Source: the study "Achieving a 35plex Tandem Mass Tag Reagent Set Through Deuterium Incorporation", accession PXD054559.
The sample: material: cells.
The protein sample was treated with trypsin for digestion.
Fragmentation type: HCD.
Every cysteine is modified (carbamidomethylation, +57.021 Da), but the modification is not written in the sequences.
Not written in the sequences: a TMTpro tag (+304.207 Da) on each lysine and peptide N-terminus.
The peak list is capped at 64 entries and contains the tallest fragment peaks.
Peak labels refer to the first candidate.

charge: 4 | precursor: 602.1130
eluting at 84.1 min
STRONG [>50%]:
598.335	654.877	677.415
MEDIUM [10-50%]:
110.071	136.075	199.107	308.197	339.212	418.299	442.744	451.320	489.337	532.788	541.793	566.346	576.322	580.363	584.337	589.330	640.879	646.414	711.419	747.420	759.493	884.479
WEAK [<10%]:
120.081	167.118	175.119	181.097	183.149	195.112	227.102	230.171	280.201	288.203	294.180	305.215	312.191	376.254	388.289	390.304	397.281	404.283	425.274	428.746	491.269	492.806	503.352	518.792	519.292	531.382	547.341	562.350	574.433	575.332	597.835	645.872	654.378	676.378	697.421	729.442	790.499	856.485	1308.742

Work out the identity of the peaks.
451.320 -> y1, 580.363 -> y2, 677.415 -> y3, 339.212 -> y3 2+, 790.499 -> y4, 492.806 -> y6 2+, 418.299 -> b1, 547.341 -> b2, 676.378 -> b3, 747.420 -> b4, 884.479 -> b5, 442.744 -> b5 2+, 491.269 -> b6 2+, 541.793 -> b7 2+, 598.335 -> b8 2+, 1308.742 -> b9, 654.877 -> b9 2+, 711.419 -> b10 2+, 562.350 -> y2-H2O, 532.788 -> b7-H2O 2+, 589.330 -> b8-H2O 2+, 645.872 -> b9-H2O 2+, 390.304 -> a1, 856.485 -> a5, 167.118 -> internal-PP-CO, 181.097 -> internal-PT-H2O, 195.112 -> internal-PP, 199.107 -> internal-PT, 227.102 -> internal-PE, 294.180 -> internal-PTL-H2O, 308.197 -> internal-IPP, 312.191 -> internal-PTL, 425.274 -> internal-PTLI, 110.071 -> Imm-H, 305.215 -> intact tag

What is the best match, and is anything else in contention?
  LEEAHPTLIIPPLPEK (confidence 99%)

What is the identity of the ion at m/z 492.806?
m/z 492.806 is assigned as y6 2+, that is, the last 6 residues (PPLPEK), charge 2+.

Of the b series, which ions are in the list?
b1, b2, b3, b4, b5, b6, b7, b8, b9 and b10.